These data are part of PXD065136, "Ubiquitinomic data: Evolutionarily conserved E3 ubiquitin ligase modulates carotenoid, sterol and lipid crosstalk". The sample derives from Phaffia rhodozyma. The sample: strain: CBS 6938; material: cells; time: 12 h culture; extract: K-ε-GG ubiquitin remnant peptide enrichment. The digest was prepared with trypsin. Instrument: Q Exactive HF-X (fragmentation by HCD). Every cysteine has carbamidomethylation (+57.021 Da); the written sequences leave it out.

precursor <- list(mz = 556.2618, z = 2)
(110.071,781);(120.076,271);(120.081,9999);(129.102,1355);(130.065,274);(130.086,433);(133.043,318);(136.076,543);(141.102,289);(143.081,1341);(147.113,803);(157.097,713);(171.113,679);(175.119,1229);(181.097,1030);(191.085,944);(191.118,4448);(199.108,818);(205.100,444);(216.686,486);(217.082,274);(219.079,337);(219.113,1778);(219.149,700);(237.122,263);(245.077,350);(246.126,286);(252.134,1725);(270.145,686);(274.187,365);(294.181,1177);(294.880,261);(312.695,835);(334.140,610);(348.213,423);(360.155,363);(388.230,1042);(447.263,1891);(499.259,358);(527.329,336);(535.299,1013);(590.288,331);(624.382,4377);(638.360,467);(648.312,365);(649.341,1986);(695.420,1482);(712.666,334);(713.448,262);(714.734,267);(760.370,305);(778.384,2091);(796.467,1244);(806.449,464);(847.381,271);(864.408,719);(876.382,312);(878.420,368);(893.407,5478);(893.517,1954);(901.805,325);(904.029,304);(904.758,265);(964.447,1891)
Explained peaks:
| m/z | ion |
|---|---|
| 175.119 | y1 +R |
| 274.187 | y2 +V |
| 388.230 | y3 +N |
| 535.299 | y4 +F |
| 649.341 | y5 +N |
| 778.384 | y6 +E |
| 893.407 | y7 +D |
| 964.447 | y8 +A |
| 219.113 | b2 +FA |
| 334.140 | b3 +D |
| 760.370 | y6-H2O |
| 876.382 | y7-NH3 |
| 191.118 | a2 |
| 217.082 | internal-DE-CO |
| 245.077 | internal-DE |
| 120.081 | immonium F |
ID: FADENFNVR, probability 0.99
Chemical formula: C49H70N14O16; Precursor error: -0.3 ppm; Intensity explained: 49%; Species: Phaffia rhodozyma